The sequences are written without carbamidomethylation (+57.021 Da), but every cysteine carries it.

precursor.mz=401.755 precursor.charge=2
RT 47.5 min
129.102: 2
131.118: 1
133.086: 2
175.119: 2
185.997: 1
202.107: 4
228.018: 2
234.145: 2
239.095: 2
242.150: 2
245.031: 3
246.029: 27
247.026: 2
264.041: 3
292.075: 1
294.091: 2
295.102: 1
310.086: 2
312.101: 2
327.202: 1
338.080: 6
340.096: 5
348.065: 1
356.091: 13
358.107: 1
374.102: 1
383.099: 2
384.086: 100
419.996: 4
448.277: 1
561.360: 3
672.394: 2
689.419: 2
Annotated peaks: 129.102 -> y1-H2O, 234.145 -> y2, 242.150 -> b2, 448.277 -> y4, 561.360 -> y5, 672.394 -> y6-NH3, 689.419 -> y6
Assignment: IQLTLSK (prob. 90%)
Chemical formula: C36H67N9O11 | Calculated mass: 801.4960 Da | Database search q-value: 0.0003 | Measured neutral mass: 801.495 Da | Residues the ladder does not order: T4-L5, S6-K7

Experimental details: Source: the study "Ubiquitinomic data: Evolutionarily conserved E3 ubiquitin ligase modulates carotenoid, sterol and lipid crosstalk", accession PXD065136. Organism: Phaffia rhodozyma. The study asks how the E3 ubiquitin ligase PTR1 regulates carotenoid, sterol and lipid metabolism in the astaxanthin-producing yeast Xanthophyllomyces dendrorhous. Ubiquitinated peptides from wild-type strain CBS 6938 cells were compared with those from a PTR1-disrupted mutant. Experimental condition: strain: CBS 6938; material: cells; time: 12 h culture; extract: K-ε-GG ubiquitin remnant peptide enrichment. The sample was digested using trypsin. Fragmentation was carried out by HCD, with Q Exactive HF-X as the instrument.